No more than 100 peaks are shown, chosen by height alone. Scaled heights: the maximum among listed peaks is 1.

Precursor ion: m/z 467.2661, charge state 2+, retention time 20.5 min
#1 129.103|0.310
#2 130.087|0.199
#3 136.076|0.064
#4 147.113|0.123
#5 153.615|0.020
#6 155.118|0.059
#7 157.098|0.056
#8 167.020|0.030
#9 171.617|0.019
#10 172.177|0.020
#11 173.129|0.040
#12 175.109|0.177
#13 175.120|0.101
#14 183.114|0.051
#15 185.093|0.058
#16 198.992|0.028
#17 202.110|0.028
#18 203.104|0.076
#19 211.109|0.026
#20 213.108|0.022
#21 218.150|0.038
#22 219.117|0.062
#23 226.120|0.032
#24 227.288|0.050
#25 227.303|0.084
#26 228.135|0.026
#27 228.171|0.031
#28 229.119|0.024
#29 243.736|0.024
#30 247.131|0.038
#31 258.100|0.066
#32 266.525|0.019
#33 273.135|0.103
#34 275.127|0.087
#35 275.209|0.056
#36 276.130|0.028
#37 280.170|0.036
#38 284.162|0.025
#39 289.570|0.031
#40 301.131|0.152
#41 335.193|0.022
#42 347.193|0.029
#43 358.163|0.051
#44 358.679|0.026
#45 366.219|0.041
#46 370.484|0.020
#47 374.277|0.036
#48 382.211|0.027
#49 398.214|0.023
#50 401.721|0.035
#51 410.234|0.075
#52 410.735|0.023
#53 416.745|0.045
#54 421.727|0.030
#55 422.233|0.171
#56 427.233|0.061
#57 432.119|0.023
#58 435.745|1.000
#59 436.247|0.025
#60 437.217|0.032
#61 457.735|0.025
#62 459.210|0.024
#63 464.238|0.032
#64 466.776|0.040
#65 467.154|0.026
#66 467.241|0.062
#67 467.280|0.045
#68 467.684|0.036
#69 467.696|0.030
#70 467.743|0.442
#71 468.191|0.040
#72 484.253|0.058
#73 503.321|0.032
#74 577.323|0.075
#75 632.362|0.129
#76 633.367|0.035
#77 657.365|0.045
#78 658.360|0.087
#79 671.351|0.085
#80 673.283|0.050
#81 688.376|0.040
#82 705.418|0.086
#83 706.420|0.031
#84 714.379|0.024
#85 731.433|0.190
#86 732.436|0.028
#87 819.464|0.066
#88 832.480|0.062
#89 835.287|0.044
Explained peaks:
* 147.113 = y1 +K
* 275.209 = y2 +K
* 374.277 = y3 +V
* 503.321 = y4 +E
* 632.362 = y5 +E
* 731.433 = y6 +V
* 366.219 = y6²⁺
* 832.480 = y7 +T
* 416.745 = y7²⁺
* 203.104 = b2 +TT
* 129.103 = y1-H2O
* 130.087 = y1-NH3
* 185.093 = b2-H2O
* 284.162 = b3-H2O
* 175.109 = a2
* 358.163 = int. VEE
* 459.210 = int. TVEE
* 633.367 = y5+i
* 732.436 = y6+i
Suggested sequence: TTVEEVKK (prob. 0.99)
Elemental formula: C40H72N10O15; Error: -0.2 ppm; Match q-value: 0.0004

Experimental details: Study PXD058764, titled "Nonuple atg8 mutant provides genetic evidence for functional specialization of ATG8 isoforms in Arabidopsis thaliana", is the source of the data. Sample: Arabidopsis thaliana. Sample conditions: strain: Col-0; material: seedlings, 7-day-old; extract: streptavidin pull-down of biotinylated proteins, on-bead trypsin digest. Digested with trypsin. Run on Orbitrap Exploris 480, fragmented with HCD.